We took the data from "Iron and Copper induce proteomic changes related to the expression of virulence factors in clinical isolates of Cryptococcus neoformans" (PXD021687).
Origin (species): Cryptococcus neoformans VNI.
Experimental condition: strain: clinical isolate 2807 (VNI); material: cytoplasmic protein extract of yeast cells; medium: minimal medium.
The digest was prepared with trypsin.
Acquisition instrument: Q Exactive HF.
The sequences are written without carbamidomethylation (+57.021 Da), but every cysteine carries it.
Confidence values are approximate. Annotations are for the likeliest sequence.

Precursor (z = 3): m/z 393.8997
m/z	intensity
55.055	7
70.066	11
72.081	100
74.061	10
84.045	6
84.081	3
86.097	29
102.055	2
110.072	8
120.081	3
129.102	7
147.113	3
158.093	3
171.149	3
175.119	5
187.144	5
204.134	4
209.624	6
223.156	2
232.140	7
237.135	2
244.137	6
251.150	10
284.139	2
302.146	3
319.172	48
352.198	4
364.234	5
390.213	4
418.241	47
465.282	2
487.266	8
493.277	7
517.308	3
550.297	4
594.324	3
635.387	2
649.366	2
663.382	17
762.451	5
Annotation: y1 175.119, y2 232.140, y3 319.172, y4 418.241, y4^2+ 209.624, y5 517.308, b2 251.150, b3 364.234, b4 493.277, b6 663.382, b7 762.451, y1-NH3 158.093, y3-NH3 302.146, a2 223.156, a4 465.282, a6 635.387, imm(V) 72.081, imm(E-H2O) 84.045, imm(L/I) 86.097, imm(E) 102.055, imm(H) 110.072
Likeliest peptide: LHLELGVVSGR (0.98)
Theoretical neutral mass: 1178.6772 Da | Precursor error: +0.1 ppm | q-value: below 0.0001 | Measured neutral mass: 1178.677 Da | Residues whose order the peaks leave open: L1-H2, L5-G6